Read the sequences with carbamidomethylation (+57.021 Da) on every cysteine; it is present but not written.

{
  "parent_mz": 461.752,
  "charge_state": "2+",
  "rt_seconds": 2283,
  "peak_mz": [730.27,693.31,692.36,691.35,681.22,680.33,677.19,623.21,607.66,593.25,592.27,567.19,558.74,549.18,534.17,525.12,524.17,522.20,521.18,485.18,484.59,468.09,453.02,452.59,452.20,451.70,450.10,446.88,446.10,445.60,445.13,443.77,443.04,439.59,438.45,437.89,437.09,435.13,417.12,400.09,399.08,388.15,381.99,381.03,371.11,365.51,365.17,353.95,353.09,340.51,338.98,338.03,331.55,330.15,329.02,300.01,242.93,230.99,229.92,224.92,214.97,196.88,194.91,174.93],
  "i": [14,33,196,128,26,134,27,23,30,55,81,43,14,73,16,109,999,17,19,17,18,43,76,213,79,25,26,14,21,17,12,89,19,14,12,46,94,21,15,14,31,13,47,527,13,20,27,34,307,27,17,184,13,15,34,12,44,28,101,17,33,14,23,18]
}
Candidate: ELGVSVYR (very high)
Mods: none; Share of listed intensity explained: 56%; Cleavages seen: 5 of 7; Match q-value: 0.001; Residues the ladder does not order: E1-L2, Y7-R8
Marked peaks:
214.97,a2
242.93,b2
338.03,y2
381.03,b4-H2O
381.99,b4-H2O M+1
399.08,b4
437.09,y3
452.59,precursor-H2O++
468.09,b5-H2O
524.17,y4
525.12,y4 M+1
567.19,b6-H2O
623.21,y5
680.33,y6
681.22,y6 M+1

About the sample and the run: Source organism: Rhizobium cf. leguminosarum. The study examines how Rhizobium leguminosarum metabolises sulfoquinovose by comparing whole-cell proteomes of cultures grown with and without sulfoquinovose. Five biological replicates per growth condition were analysed by label-free quantification. Conditions of this sample: material: whole cell lysate; treatment: sulfoquinovose. The digest was prepared with trypsin. Acquired on LTQ Orbitrap Elite with CID. Low-resolution MS/MS; allow 0.5 m/z on fragment masses.